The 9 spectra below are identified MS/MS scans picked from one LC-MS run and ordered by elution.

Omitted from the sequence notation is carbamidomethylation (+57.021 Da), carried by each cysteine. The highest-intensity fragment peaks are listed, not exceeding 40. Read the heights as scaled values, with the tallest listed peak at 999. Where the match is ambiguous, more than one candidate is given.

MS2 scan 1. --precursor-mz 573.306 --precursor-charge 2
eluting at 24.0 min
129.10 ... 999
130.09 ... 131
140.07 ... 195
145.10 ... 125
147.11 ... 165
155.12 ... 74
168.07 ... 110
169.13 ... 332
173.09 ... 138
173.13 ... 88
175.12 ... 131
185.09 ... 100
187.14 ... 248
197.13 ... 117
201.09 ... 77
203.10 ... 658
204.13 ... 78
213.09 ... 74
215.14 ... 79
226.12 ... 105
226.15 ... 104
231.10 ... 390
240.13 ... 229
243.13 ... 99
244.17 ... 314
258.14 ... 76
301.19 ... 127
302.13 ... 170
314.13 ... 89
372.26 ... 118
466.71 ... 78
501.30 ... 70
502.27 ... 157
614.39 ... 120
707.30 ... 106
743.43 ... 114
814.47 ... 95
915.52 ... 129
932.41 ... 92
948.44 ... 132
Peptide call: TETAELEKPK
Chance of being right: 99%
Matched peaks: 129.10 is y1-H2O, 203.10 is a2, 231.10 is b2, 244.17 is y2, 302.13 is ETA internal, 147.11 is y1, 130.09 is y1-NH3, 915.52 is y8, 614.39 is y5, 372.26 is y3, 743.43 is y6, 226.15 is y2-H2O, 814.47 is y7, 314.13 is b3-H2O, 213.09 is b2-H2O, 501.30 is y4

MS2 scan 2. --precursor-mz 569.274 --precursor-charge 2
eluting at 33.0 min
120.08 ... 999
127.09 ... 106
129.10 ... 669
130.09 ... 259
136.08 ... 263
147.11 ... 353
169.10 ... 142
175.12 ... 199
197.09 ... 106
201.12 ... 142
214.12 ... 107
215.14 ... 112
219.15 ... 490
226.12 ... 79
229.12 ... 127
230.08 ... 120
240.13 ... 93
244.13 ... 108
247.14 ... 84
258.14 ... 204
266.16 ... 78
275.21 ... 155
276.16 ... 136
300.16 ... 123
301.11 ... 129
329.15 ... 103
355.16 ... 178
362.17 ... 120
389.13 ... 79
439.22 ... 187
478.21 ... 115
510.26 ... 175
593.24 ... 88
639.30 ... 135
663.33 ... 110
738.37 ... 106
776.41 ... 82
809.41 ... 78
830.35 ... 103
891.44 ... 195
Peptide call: VNDAVEAYEK
Chance of being right: 99%
Matched peaks: 129.10 is y1-H2O, 147.11 is y1, 136.08 is imm(Y), 130.09 is y1-NH3, 258.14 is y2-H2O, 439.22 is y3, 510.26 is y4, 276.16 is y2, 639.30 is y5, 301.11 is NDA internal, 300.16 is AVE internal, 214.12 is b2, 738.37 is y6, 197.09 is b2-NH3, 329.15 is b3, 809.41 is y7

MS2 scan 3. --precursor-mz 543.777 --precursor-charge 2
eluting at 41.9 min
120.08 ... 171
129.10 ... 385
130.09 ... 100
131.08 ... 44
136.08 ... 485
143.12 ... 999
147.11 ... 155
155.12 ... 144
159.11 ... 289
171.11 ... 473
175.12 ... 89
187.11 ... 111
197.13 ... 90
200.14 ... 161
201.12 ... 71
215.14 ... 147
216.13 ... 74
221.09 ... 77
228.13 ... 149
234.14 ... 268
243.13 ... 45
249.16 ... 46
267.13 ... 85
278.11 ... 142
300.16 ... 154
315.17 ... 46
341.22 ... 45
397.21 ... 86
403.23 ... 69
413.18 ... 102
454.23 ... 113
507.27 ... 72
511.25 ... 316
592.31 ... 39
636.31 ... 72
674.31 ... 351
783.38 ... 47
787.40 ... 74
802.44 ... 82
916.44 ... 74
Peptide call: AVEIYGGYSK
Chance of being right: 99%
Matched peaks: 143.12 is a2, 136.08 is imm(Y), 171.11 is b2, 129.10 is y1-H2O, 674.31 is y6, 511.25 is y5, 234.14 is y2, 147.11 is y1, 300.16 is b3, 215.14 is EI-CO internal, 278.11 is YGG internal, 454.23 is y4, 130.09 is y1-NH3, 397.21 is y3, 221.09 is YG internal, 916.44 is y8, 216.13 is y2-H2O, 787.40 is y7, 243.13 is EI internal

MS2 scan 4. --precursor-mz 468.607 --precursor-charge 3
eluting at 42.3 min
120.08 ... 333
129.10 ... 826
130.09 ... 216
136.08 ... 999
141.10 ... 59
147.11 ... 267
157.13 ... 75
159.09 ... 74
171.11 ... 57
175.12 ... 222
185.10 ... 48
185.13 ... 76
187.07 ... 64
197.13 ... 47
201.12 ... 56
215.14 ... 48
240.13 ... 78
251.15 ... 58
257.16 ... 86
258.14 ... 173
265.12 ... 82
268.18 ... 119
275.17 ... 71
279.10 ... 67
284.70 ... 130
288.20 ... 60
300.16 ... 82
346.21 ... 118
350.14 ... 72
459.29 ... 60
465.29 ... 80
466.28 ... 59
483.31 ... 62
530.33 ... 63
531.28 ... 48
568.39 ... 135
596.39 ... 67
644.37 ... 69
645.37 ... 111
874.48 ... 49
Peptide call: KRPTIYDALAQK
Chance of being right: 99%
Matched peaks: 136.08 is imm(Y), 129.10 is y1-H2O, 147.11 is y1, 130.09 is y1-NH3, 258.14 is y2-NH3, 568.39 is a5, 268.18 is b2-NH3, 346.21 is y3, 257.16 is y2-H2O, 300.16 is DAL internal, 465.29 is b4-H2O, 185.13 is AL internal, 157.13 is AL-CO internal, 350.14 is YDA internal, 275.17 is y2, 279.10 is YD internal, 596.39 is b5, 187.07 is DA internal, 530.33 is y5, 483.31 is b4, 459.29 is y4, 466.28 is b4-NH3, 874.48 is b7, 215.14 is TI internal, 197.13 is TI-H2O internal

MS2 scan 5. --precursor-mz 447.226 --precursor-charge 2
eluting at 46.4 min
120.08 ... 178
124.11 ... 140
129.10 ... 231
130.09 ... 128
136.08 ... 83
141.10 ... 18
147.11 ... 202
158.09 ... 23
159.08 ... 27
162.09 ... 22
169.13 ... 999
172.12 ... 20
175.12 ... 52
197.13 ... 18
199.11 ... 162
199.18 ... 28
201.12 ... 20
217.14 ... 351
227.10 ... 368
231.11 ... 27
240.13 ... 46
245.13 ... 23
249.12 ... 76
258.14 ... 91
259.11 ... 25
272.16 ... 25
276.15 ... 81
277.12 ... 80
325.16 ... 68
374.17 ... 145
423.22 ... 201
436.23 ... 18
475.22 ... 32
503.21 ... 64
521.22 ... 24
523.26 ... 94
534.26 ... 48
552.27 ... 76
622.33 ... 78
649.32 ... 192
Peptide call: LMPEFEK
Chance of being right: 99%
Matched peaks: 217.14 is a2, 129.10 is y1-H2O, 147.11 is y1, 423.22 is y3, 649.32 is y5, 120.08 is imm(F), 374.17 is PEF internal, 130.09 is y1-NH3, 258.14 is y2-H2O, 276.15 is y2, 552.27 is y4, 325.16 is y5++, 503.21 is PEFE internal, 534.26 is y4-H2O, 245.13 is b2
Probable second peptide in the scan: TGIVSGFGR [z=2] - 159.08 is b2, 175.12 is y1, 272.16 is b3, 436.23 is y4, 523.26 is y5, 622.33 is y6

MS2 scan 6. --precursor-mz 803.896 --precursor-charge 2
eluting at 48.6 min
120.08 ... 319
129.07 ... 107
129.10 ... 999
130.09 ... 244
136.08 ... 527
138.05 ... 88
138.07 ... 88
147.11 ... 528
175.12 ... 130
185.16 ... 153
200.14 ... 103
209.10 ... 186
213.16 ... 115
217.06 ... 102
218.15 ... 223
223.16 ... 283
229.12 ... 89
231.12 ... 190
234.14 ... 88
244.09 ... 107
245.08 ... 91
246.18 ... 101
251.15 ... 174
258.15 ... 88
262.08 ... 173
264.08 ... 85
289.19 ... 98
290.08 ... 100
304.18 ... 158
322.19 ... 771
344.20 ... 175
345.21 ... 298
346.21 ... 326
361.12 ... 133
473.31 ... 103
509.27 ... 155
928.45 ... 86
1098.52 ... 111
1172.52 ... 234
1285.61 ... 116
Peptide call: IAHIDEASNFYGAAK
Chance of being right: 99%
Matched peaks: 129.10 is y1-H2O, 322.19 is b3, 147.11 is y1, 136.08 is imm(Y), 120.08 is imm(F), 223.16 is HI-CO internal, 130.09 is y1-NH3, 1172.52 is y11, 218.15 is y2, 209.10 is AH internal, 251.15 is HI internal, 304.18 is b3-H2O, 509.27 is y5, 1285.61 is y12, 1098.52 is b10, 129.07 is GA internal, 200.14 is y2-H2O, 289.19 is y3, 245.08 is DE internal, 229.12 is ID internal, 928.45 is y9

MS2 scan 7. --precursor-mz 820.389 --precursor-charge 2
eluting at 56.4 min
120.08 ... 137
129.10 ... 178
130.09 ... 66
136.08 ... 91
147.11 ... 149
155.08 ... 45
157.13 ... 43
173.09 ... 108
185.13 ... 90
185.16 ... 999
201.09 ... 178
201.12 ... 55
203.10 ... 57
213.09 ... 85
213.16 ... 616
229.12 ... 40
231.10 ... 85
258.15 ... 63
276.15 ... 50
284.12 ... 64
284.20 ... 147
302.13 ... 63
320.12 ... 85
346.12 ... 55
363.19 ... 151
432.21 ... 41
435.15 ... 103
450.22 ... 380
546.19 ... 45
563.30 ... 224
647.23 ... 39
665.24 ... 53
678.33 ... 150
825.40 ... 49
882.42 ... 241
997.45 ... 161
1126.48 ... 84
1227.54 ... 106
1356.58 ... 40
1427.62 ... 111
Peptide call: VIAETEDGFDISSEK
Chance of being right: 99%
Matched peaks: 185.16 is a2, 213.16 is b2, 450.22 is y4, 882.42 is y8, 563.30 is y5, 201.09 is AE internal, 129.10 is y1-H2O, 997.45 is y9, 363.19 is y3, 678.33 is y6, 147.11 is y1, 284.20 is b3, 120.08 is imm(F), 1427.62 is y13, 173.09 is AE-CO internal, 1227.54 is y11, 435.15 is DGFD internal, 185.13 is IA internal, 231.10 is ET internal, 213.09 is ET-H2O internal, 320.12 is DGF internal, 1126.48 is y10, 130.09 is y1-NH3, 284.12 is AET-H2O internal, 302.13 is AET internal, 258.15 is y2-H2O, 203.10 is ET-CO internal, 346.12 is TED internal, 201.12 is IS internal, 276.15 is y2, 825.40 is y7, 157.13 is IA-CO internal, 432.21 is y4-H2O, 229.12 is DI internal, 1356.58 is y12

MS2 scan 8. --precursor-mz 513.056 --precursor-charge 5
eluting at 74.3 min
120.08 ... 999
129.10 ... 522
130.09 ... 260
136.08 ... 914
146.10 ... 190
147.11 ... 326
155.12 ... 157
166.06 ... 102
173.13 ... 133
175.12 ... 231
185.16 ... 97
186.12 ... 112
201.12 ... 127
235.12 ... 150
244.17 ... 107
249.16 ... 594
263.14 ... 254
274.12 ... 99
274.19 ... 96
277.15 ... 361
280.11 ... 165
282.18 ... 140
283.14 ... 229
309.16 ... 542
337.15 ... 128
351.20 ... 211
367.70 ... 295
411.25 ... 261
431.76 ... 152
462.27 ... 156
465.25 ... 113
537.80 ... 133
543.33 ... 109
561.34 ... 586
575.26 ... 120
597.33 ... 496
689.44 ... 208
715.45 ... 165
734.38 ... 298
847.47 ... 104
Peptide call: YIICFPPHQDSEGGLLHWHVR
Chance of being right: 90%
Matched peaks: 120.08 is imm(F), 136.08 is imm(Y), 249.16 is a2, 597.33 is y4, 277.15 is b2, 734.38 is y5, 367.70 is y5++, 411.25 is y3, 175.12 is y1, 235.12 is PH internal, 537.80 is y9++, 575.26 is PPHQD internal, 847.47 is y6, 274.12 is IC internal, 274.19 is y2

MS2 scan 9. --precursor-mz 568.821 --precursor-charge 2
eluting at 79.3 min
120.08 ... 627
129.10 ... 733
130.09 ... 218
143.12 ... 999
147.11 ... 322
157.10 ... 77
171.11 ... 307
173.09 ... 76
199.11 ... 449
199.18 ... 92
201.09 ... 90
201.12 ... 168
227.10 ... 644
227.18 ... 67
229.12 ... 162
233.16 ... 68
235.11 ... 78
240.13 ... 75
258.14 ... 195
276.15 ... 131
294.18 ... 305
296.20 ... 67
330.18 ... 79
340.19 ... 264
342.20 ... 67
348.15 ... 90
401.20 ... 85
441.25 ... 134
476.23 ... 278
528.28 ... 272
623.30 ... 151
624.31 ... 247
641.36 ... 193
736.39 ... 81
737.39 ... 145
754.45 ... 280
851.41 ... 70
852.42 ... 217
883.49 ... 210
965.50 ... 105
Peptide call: GVPEILSFFK
Chance of being right: 99%
Matched peaks: 129.10 is a2, 120.08 is imm(F), 147.11 is y1, 294.18 is y2, 754.45 is y6, 528.28 is y4, 340.19 is PEI internal, 130.09 is y1-NH3, 883.49 is y7, 641.36 is y5, 441.25 is y3, 157.10 is b2

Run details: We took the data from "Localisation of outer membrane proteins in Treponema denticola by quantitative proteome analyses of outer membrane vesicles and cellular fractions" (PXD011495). Sample organism: Treponema denticola ATCC 35405. Label-free proteomics of Treponema denticola outer membrane vesicles and cellular fractions to localise outer membrane proteins and lipoproteins. Whole cell samples are compared with other fractions across replicates. The sample: strain: ATCC 35405. Cleaved with trypsin. Spectra were acquired on Q Exactive.